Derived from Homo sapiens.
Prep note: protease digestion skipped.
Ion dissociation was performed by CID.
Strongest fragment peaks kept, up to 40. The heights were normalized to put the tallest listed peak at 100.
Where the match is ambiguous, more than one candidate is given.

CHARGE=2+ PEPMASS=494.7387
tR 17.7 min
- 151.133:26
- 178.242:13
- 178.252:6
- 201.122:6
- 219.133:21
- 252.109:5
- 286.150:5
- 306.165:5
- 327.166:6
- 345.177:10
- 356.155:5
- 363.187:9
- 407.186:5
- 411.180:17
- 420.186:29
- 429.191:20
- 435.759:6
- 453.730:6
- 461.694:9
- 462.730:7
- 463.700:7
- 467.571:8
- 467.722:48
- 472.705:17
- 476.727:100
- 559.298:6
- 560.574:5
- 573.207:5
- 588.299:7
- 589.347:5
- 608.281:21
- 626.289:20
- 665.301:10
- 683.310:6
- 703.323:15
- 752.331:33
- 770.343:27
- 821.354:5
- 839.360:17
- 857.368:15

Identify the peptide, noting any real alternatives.
ERDPQGSSL (confidence 99%)

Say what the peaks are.
  201.122 y(2)-H2O
  219.133 y(2)
  286.150 b(2)
  306.165 y(3)
  345.177 y(4)-H2O
  363.187 y(4)
  420.186 b(8)-H2O^2+
  429.191 b(8)^2+
  588.299 y(6)
  608.281 b(5)-H2O
  626.289 b(5)
  665.301 b(6)-H2O
  683.310 b(6)
  703.323 y(7)
  752.331 b(7)-H2O
  770.343 b(7)
  839.360 b(8)-H2O
  857.368 b(8)